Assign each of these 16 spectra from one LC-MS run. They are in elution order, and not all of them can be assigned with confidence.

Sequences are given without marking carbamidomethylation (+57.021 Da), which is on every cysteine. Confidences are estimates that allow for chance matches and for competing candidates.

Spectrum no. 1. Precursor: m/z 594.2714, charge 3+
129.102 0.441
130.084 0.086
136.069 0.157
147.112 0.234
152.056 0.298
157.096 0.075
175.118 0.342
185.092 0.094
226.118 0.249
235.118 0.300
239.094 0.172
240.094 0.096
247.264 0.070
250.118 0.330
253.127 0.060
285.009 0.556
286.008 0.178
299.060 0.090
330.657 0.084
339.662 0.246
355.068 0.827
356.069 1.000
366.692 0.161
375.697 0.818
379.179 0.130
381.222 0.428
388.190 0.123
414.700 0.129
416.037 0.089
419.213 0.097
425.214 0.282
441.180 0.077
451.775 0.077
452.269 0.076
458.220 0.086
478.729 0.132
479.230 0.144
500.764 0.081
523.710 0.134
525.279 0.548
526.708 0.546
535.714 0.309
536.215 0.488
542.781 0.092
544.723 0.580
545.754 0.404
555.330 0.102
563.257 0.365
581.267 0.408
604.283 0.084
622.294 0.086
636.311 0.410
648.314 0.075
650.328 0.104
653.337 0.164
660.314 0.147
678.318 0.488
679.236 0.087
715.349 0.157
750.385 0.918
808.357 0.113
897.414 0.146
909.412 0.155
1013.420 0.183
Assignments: 147.11 = y1 +K, 381.22 = y3 +PH, 525.28 = y5 +GS, 653.34 = y6 +Q, 750.39 = y7 +P, 375.70 = y7++, 419.21 = y8++ +S, 425.21 = b4, 679.24 = b6 +SS[+79.9663], 129.10 = y1-H2O, 130.08 = y1-NH3, 226.12 = y4-NH3++, 636.31 = y6-NH3, 366.69 = y7-H2O++, 542.78 = y11-H2O++, 581.27 = b6-H3PO4, 678.32 = b7-H3PO4, 339.66 = b7-H3PO4++, 388.19 = b8-H3PO4++, 1013.42 = b10-H2O, 604.28 = int PQGSPH
Best match: SSLHSS[+79.9663]PPASPQGSPHK (confidence 70%); else SSLHS[+79.9663]SPPASPQGSPHK (confidence 20%)
Same sequence; the site is what is uncertain.

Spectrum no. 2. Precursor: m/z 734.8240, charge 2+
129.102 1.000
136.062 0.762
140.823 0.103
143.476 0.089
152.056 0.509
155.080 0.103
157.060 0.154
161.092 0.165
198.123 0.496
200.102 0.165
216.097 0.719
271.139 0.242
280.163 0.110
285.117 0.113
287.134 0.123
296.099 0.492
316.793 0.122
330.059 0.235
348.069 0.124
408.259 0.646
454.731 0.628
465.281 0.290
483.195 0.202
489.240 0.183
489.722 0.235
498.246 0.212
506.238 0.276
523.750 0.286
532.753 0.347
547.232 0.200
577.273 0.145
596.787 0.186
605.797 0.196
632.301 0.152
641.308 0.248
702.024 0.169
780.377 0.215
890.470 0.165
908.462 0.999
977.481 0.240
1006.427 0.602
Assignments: 161.09 = y2 +AA, 296.10 = b2 +KS[+79.9663], 506.24 = b4 +PL, 1006.43 = b12, 547.23 = b13++ +S, 271.14 = y3-H2O, 198.12 = b2-H3PO4, 408.26 = b4-H3PO4, 465.28 = b5-H3PO4, 908.46 = b12-H3PO4, 454.73 = b12-H3PO4++, 498.25 = b13-H3PO4++, 605.80 = b15-H3PO4++, 641.31 = b16-H3PO4++, 200.10 = int QA, 216.10 = int SQ, 287.13 = int SQA
Best match: KS[+79.9663]PLGGGGGSGASSQAA (confidence 90%)
Chemical formula: C55H94N19O26P | Calculated monoisotopic mass: 1467.6355 Da | Explained intensity: 53% | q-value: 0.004 | Cleavage: one end was not made by the enzyme

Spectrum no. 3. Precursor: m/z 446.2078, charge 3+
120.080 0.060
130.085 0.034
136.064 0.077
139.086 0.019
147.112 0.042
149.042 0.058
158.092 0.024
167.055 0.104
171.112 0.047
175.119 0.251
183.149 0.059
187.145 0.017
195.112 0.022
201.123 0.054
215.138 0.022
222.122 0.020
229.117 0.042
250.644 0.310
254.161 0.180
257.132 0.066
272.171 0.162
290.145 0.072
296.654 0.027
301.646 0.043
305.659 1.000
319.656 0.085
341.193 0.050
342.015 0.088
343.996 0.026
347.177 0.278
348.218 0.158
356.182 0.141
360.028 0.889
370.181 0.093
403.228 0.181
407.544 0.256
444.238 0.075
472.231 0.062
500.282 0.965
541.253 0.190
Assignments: 175.12 = y1 +R, 290.15 = y2 +D, 403.23 = y3 +L, 500.28 = y4 +P, 250.64 = y4++, 254.16 = b2 +RP, 341.19 = b3 +S, 472.23 = b4 +M, 158.09 = y1-NH3, 541.25 = b5-H3PO4, 319.66 = b6-H3PO4++, 370.18 = b7-H3PO4++, 444.24 = a4
Best match: RPSMS[+79.9663]PTPLDR (confidence 95%)
Chemical formula: C52H90N17O20PS | Calculated monoisotopic mass: 1335.6006 Da | Explained intensity: 40% | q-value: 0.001 | Cleavage: one end was not made by the enzyme

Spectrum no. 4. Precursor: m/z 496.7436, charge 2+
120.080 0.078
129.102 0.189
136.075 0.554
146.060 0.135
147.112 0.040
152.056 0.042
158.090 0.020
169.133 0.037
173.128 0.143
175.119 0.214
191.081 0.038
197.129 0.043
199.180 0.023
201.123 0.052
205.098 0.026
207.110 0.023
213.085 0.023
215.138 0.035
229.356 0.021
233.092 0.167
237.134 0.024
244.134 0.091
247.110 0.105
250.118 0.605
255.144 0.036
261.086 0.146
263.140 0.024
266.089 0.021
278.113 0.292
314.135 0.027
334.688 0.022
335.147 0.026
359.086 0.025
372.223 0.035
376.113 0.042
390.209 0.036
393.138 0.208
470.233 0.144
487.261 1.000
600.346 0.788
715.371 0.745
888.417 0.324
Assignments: 175.12 = y1 +R, 390.21 = y3 +TN, 487.26 = y4 +P, 244.13 = y4++, 600.35 = y5 +L, 715.37 = y6 +D, 278.11 = b2 +NY, 393.14 = b3 +D, 158.09 = y1-NH3, 470.23 = y4-NH3, 261.09 = b2-NH3, 376.11 = b3-NH3, 250.12 = a2, 136.08 = immonium Y
Best match: NYDLPTNR (confidence 99%)
Chemical formula: C42H65N13O15 | Calculated monoisotopic mass: 991.4723 Da | Explained intensity: 73% | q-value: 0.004 | Cleavage: one end was not made by the enzyme

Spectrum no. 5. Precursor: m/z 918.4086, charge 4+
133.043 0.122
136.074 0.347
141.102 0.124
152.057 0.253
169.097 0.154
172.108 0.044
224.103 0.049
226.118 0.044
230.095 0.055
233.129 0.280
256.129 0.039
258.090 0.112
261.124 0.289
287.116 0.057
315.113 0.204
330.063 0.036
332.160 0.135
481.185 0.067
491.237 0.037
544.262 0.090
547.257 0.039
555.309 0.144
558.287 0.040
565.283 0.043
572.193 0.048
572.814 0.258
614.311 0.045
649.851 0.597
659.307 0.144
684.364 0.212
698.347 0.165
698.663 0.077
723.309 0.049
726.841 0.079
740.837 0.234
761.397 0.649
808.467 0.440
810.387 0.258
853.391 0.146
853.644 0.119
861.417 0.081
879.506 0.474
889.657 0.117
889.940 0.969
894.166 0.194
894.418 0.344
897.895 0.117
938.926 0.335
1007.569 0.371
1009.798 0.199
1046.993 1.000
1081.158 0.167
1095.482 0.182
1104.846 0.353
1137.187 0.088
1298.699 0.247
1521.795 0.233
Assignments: 555.31 = y6, 808.47 = y8 +PR, 879.51 = y9 +A, 1007.57 = y10 +Q, 572.81 = y11++ +H, 1298.70 = y13 +PG, 649.85 = y13++, 810.39 = y16++ +PGS[+79.9663], 938.93 = y18++ +PC, 261.12 = b2 +YP, 332.16 = b3 +A, 547.26 = b5 +SQ, 861.42 = b8 +ASR, 740.84 = b13++, 897.90 = b16++ +PGC, 684.36 = y14-H3PO4++, 1521.80 = y16-H3PO4, 761.40 = y16-H3PO4++, 889.94 = y18-H3PO4++, 1046.99 = y21-H3PO4++, 233.13 = a2, 141.10 = int PA-CO, 169.10 = int PA, 226.12 = int PQ, 230.10 = int CP-CO, 256.13 = int PAS, 258.09 = int CP, 315.11 = int CPG, 491.24 = int PGHQA, 572.19 = int PGCPC, 133.04 = immonium C(cam), 136.07 = immonium Y
Best match: YPASQASRPQSFCPGCPCPGS[+79.9663]PGHQAPRPGPSVV (confidence 90%)
Chemical formula: C153H233N48O50PS3 | Calculated monoisotopic mass: 3669.6065 Da | Explained intensity: 73% | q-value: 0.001 | Cleavage: one end was not made by the enzyme

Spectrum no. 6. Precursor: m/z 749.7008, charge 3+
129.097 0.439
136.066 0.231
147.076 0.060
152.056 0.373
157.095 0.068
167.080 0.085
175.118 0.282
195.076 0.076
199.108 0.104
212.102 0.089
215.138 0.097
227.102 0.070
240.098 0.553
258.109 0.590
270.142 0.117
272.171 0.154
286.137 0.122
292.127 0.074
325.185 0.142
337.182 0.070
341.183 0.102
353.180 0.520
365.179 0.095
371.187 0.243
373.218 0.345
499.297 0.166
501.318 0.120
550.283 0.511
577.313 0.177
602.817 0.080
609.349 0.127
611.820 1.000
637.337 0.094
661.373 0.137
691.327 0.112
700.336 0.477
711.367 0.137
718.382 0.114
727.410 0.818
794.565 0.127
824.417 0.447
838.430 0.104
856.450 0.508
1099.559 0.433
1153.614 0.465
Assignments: 175.12 = y1 +R, 373.22 = y3 +PT, 501.32 = y4 +K, 727.41 = y6 +PE, 856.45 = y7 +E, 1153.61 = y10 +PTV, 577.31 = y10++, 258.11 = b2 +EQ, 371.19 = b3 +L, 838.43 = y7-H2O, 611.82 = y11-H3PO4++, 240.10 = b2-H2O, 353.18 = b3-H2O, 711.37 = b7-H2O, 199.11 = int PT, 215.14 = int LT, 227.10 = int EP, 286.14 = int SPT
Best match: EQLLTGSPTS[+79.9663]PTVEPEKPTR (confidence 60%); else EQLLTGS[+79.9663]PTSPTVEPEKPTR (confidence 25%); else EQLLT[+79.9663]GSPTSPTVEPEKPTR (confidence 5%)
Same sequence; the site is what is uncertain.

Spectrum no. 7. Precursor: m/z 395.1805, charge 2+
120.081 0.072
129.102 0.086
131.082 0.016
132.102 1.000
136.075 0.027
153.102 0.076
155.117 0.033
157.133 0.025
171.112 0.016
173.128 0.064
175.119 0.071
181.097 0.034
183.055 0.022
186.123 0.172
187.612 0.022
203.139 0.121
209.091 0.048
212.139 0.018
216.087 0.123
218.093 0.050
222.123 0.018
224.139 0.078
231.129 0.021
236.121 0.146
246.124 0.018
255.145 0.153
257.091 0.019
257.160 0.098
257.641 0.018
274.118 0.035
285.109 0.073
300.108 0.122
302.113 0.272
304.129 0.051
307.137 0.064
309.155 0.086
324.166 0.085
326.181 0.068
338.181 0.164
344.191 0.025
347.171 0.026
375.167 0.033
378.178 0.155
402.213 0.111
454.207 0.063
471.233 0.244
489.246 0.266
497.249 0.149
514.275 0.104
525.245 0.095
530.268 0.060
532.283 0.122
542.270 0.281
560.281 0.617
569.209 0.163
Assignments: 132.10 = y1 +L, 203.14 = y2 +A, 186.12 = b2 +KG, 255.15 = b3-H3PO4, 402.21 = b4-H3PO4, 489.25 = b5-H3PO4, 569.21 = b5-H2O, 285.11 = b5-H2O++, 560.28 = b6-H3PO4, 120.08 = immonium F
Best match: KGS[+79.9663]FSAL (confidence 95%)
Chemical formula: C32H53N8O13P | Calculated monoisotopic mass: 788.3470 Da | Explained intensity: 44% | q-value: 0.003 | Cleavage: one end was not made by the enzyme

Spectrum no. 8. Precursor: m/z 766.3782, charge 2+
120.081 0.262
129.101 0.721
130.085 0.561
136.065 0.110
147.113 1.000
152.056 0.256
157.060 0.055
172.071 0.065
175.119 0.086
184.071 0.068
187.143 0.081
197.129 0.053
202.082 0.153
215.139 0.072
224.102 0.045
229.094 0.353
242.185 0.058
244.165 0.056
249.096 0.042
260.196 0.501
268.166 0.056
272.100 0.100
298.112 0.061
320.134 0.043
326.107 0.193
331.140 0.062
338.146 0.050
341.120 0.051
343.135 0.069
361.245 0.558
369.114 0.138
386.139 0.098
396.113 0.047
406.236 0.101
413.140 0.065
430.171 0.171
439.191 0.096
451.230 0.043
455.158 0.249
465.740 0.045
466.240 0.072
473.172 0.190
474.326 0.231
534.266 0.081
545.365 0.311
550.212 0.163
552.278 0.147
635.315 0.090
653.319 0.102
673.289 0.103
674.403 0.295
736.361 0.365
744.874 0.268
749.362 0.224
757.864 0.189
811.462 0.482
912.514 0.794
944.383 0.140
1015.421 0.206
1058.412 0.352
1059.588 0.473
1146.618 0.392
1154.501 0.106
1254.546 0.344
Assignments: 147.11 = y1 +K, 260.20 = y2 +L, 361.25 = y3 +T, 474.33 = y4 +L, 545.37 = y5 +A, 674.40 = y6 +E, 811.46 = y7 +H, 406.24 = y7++, 912.51 = y8 +T, 1059.59 = y9 +F, 1146.62 = y10 +S, 272.10 = b3 +[+43.0058]-GGN, 386.14 = b4 +N, 473.17 = b5 +S, 1058.41 = b10, 129.10 = y1-H2O, 130.09 = y1-NH3, 242.19 = y2-H2O, 369.11 = b4-NH3, 455.16 = b5-H2O, 1154.50 = b11-NH3, 1254.55 = b12-H2O, 757.86 = precursor-NH3++, 172.07 = int GN, 184.07 = int NS-H2O, 187.14 = int LT-CO, 197.13 = int LT-H2O, 202.08 = int NS, 215.14 = int LT, 229.09 = int NN, 320.13 = int HEA-H2O, 338.15 = int HEA, 439.19 = int THEA, 451.23 = int HEAL, 120.08 = immonium F
Best match: [+43.0058]-GGNNSFTHEALTLK (confidence 75%)

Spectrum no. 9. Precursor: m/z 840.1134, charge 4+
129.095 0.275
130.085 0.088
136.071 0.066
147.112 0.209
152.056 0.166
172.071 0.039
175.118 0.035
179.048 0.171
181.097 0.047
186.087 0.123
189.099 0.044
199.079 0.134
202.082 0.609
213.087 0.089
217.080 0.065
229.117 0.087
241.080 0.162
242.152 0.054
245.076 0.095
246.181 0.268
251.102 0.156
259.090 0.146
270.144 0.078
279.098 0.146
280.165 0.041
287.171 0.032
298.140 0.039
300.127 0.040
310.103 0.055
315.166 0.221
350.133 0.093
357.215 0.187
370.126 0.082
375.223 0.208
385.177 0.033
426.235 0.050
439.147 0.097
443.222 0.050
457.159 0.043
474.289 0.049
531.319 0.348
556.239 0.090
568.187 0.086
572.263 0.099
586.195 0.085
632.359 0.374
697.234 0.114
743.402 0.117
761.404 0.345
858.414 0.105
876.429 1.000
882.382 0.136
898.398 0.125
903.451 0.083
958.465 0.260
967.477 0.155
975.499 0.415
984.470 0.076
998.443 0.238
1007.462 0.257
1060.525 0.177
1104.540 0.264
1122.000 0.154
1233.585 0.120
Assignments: 147.11 = y1 +K, 246.18 = y2 +V, 375.22 = y3 +E, 474.29 = y4 +V, 531.32 = y5 +G, 632.36 = y6 +T, 761.40 = y7 +E, 876.43 = y8 +D, 975.50 = y9 +V, 1104.54 = y10 +E, 1233.59 = y11 +E, 202.08 = b2 +SN, 315.17 = b3 +I, 443.22 = b4 +Q, 572.26 = b5 +E, 130.09 = y1-NH3, 357.22 = y3-H2O, 858.41 = y8-H2O, 958.47 = y9-NH3, 298.14 = b3-NH3, 998.44 = b9-H3PO4, 287.17 = a3, 217.08 = int ES, 229.12 = int EV, 241.08 = int EE-H2O, 242.15 = int IQ, 245.08 = int DE, 259.09 = int EE, 426.24 = int PTVQ
Best match: SNIQENT[+79.9663]QTPTVQEESEEEEVDETGVEVK (confidence 50%); else SNIQENTQT[+79.9663]PTVQEESEEEEVDETGVEVK (confidence 40%); else SNIQENTQTPTVQEES[+79.9663]EEEEVDETGVEVK (confidence 5%)
Same sequence; the site is what is uncertain.

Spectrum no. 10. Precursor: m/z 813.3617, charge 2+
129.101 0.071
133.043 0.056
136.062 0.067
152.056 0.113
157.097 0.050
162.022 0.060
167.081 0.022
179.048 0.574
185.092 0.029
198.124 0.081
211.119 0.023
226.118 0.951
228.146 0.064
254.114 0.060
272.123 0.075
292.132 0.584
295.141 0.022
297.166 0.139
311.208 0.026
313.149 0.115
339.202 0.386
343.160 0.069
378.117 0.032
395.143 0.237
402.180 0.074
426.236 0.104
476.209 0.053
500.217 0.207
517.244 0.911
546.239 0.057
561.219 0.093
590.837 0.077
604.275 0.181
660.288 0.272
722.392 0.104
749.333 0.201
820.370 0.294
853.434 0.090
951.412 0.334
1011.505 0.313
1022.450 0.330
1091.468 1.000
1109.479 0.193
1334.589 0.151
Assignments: 179.05 = y1 +C, 292.13 = y2 +L, 517.24 = y4 +PQ, 604.28 = y5 +S, 228.15 = b2 +AR, 395.14 = b3 +S[+79.9663], 749.33 = b7, 820.37 = b8 +A, 951.41 = b9 +M, 476.21 = b9++, 1022.45 = b10 +A, 1109.48 = b11 +S, 1334.59 = b13 +PQ, 500.22 = y4-NH3, 211.12 = b2-NH3, 297.17 = b3-H3PO4, 378.12 = b3-NH3, 561.22 = b5-H2O, 660.29 = b6-H2O, 722.39 = b8-H3PO4, 402.18 = b8-NH3++, 853.43 = b9-H3PO4, 1011.51 = b11-H3PO4, 1091.47 = b11-H2O, 546.24 = b11-H2O++, 157.10 = int PS-CO, 167.08 = int PS-H2O, 185.09 = int PS, 198.12 = int PQ-CO, 226.12 = int PQ, 295.14 = int SPQ-H2O, 313.15 = int SPQ, 339.20 = int PQL, 426.24 = int SPQL, 133.04 = immonium C(cam)
Best match: ARS[+79.9663]PSVAAMASPQLC (confidence 99%)
Chemical formula: C63H109N20O24PS2 | Calculated monoisotopic mass: 1624.7103 Da | Explained intensity: 93% | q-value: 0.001 | Cleavage: one end was not made by the enzyme

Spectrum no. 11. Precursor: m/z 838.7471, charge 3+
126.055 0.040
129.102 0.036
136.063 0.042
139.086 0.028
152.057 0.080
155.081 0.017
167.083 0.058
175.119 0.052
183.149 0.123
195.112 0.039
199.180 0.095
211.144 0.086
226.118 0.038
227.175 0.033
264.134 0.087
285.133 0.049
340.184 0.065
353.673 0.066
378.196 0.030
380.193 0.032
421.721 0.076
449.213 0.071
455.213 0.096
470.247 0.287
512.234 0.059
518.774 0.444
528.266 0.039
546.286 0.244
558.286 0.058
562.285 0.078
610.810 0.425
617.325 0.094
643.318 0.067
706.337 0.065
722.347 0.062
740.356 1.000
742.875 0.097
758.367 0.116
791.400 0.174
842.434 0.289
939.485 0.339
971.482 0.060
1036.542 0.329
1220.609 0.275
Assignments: 378.20 = y4, 546.29 = y6 +PA, 617.33 = y7 +A, 842.43 = y9 +PQ, 421.72 = y9++, 939.49 = y10 +P, 470.25 = y10++, 1036.54 = y11 +P, 518.77 = y11++, 227.18 = b2 +LI, 129.10 = y1-H2O, 742.88 = y16-H3PO4++, 791.40 = y17-H3PO4++, 199.18 = a2, 155.08 = int GP, 183.15 = int IP-CO, 195.11 = int PP, 211.14 = int IP, 226.12 = int PQ, 340.18 = int PLE, 380.19 = int PPAN, 455.21 = int PLED, 512.23 = int PLEDG
Best match: LIPLEDGPPPPANS[+79.9663]PPPQAPAGSSK (confidence 90%)
Chemical formula: C109H173N28O38P | Calculated monoisotopic mass: 2513.2203 Da | Explained intensity: 53% | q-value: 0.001 | Cleavage: one end was not made by the enzyme

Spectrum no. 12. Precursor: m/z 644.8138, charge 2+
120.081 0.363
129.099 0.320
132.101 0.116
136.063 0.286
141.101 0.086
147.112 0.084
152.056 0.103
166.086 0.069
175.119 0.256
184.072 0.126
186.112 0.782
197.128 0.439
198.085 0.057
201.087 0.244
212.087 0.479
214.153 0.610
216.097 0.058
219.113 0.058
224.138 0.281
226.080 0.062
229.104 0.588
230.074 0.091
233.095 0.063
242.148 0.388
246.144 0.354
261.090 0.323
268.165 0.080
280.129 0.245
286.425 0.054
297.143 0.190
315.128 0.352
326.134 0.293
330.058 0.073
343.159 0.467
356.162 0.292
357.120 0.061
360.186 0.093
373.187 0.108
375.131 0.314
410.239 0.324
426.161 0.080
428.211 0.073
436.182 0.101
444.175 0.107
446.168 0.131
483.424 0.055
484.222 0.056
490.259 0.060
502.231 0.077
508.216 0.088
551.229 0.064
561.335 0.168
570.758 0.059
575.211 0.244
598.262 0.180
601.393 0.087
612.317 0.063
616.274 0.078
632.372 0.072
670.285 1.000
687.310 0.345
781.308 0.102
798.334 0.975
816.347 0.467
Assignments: 132.10 = y1 +I, 246.14 = y2 +N, 360.19 = y3 +N, 242.15 = b2 +QI, 373.19 = b3 +M, 502.23 = b4 +E, 616.27 = b5 +N, 687.31 = b6 +A, 816.35 = b7 +E, 343.16 = y3-NH3, 224.14 = b2-H2O, 356.16 = b3-NH3, 484.22 = b4-H2O, 598.26 = b5-H2O, 670.29 = b6-NH3, 798.33 = b7-H2O, 214.15 = a2, 201.09 = int AE, 233.10 = int ME-CO, 261.09 = int ME, 315.13 = int ENA, 357.12 = int MEN-H2O, 375.13 = int MEN, 428.21 = int NAEI, 446.17 = int MENA
Best match: QIMENAEINNI (confidence 99%)
Chemical formula: C53H89N15O20S | Calculated monoisotopic mass: 1287.6129 Da | Explained intensity: 52% | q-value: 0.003 | Cleavage: one end was not made by the enzyme

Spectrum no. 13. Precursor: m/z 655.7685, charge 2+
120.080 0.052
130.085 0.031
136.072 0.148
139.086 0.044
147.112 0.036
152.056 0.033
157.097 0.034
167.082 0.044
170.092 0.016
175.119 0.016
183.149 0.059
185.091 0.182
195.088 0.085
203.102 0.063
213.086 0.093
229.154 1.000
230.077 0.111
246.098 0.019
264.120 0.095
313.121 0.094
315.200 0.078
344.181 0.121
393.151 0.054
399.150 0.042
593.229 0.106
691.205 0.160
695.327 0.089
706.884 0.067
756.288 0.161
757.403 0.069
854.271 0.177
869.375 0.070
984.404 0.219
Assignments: 229.15 = y2 +PI, 344.18 = y3 +D, 195.09 = b2 +HG, 691.21 = b6, 854.27 = b7 +Y, 393.15 = b4-H3PO4, 593.23 = b6-H3PO4, 756.29 = b7-H3PO4, 869.38 = b8-H3PO4, 984.40 = b9-H3PO4, 185.09 = int DP-CO, 213.09 = int DP
Best match: HGS[+79.9663]EEAYIDPI (confidence 99%)
Chemical formula: C54H80N13O23P | Calculated monoisotopic mass: 1309.5228 Da | Explained intensity: 66% | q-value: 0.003 | Cleavage: one end was not made by the enzyme

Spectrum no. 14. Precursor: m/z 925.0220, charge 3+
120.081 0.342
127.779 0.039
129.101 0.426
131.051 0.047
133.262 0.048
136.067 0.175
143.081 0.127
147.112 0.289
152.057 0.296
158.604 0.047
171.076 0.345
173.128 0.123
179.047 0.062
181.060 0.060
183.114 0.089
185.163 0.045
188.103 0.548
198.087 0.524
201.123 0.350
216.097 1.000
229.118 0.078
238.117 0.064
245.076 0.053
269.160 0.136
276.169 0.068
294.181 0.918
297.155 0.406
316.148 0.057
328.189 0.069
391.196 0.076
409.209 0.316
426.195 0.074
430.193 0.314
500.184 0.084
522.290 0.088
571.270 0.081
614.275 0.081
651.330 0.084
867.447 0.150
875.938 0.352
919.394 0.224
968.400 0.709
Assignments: 147.11 = y1 +K, 294.18 = y2 +F, 409.21 = y3 +D, 522.29 = y4 +I, 651.33 = y5 +E, 216.10 = b2 +NT, 430.19 = b4 +VD, 571.27 = b10++, 129.10 = y1-H2O, 276.17 = y2-H2O, 391.20 = y3-H2O, 198.09 = b2-H2O, 297.16 = b3-H2O, 188.10 = a2, 173.13 = int TV-CO, 183.11 = int TV-H2O, 201.12 = int TV, 229.12 = int DL, 245.08 = int DE, 316.15 = int TVD, 120.08 = immonium F
Best match: NTVDLVTTCHIHS[+79.9663]S[+79.9663]S[+79.9663]DDEIDFK (confidence 40%); else NTVDLVT[+79.9663]TCHIHS[+79.9663]S[+79.9663]SDDEIDFK (confidence 10%); else NTVDLVT[+79.9663]TCHIHS[+79.9663]SS[+79.9663]DDEIDFK (confidence 10%); else NTVDLVT[+79.9663]TCHIHSS[+79.9663]S[+79.9663]DDEIDFK (confidence 5%)
Same sequence; the site is what is uncertain.

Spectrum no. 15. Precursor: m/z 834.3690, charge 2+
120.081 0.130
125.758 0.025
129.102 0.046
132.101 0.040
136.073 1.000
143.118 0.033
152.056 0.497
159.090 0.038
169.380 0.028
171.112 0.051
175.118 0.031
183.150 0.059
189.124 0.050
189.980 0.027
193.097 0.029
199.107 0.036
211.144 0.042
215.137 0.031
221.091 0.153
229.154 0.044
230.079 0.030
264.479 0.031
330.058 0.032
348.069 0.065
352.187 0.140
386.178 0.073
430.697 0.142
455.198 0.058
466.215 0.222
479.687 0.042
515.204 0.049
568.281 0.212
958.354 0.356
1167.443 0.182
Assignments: 132.10 = y1 +I, 189.12 = y2 +G, 352.19 = y3 +Y, 386.18 = b3 +RND, 958.35 = b7, 479.69 = b7++, 515.20 = b8++ +A, 171.11 = y2-H2O, 455.20 = b4-H3PO4, 568.28 = b5-H3PO4, 430.70 = b7-H3PO4++, 466.22 = b8-H3PO4++, 193.10 = int YG-CO, 221.09 = int YG, 136.07 = immonium Y
Best match: RNDS[+79.9663]IYEASSLYGI (confidence 99%)
Chemical formula: C69H107N18O28P | Calculated monoisotopic mass: 1666.7240 Da | Explained intensity: 65% | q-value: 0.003 | Cleavage: one end was not made by the enzyme

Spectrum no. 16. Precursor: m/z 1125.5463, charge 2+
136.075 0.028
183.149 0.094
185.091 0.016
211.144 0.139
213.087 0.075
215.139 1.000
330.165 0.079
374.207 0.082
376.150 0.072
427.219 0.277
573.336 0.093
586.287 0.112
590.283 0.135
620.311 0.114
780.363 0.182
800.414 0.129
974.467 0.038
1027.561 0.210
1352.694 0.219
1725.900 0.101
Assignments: 215.14 = y2 +PV, 330.17 = y3 +D, 427.22 = y4 +P, 590.28 = y5 +Y, 800.41 = y7 +PL, 780.36 = b9-H3PO4, 974.47 = b11-H3PO4, 620.31 = b14-H3PO4++, 1352.69 = b15-H3PO4, 1725.90 = b18-H3PO4, 183.15 = int LP-CO, 185.09 = int PD-CO, 211.14 = int LP, 213.09 = int PD, 374.21 = int PLY, 376.15 = int YPD, 573.34 = int PPPPAL, 586.29 = int PLYPD, 136.08 = immonium Y
Best match: HGLTSGSAS[+79.9663]PPPPALPLYPDPV (confidence 70%); else HGLTSGS[+79.9663]ASPPPPALPLYPDPV (confidence 10%); else HGLTS[+79.9663]GSASPPPPALPLYPDPV (confidence 5%)
Same sequence; the site is what is uncertain.

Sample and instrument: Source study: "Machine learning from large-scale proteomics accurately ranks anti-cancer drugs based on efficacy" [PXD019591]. This sample is of Homo sapiens origin. Sample conditions: material: cancer cell line. Enzymatic digestion was performed using trypsin. The experiment used Q Exactive Plus as its mass spectrometer.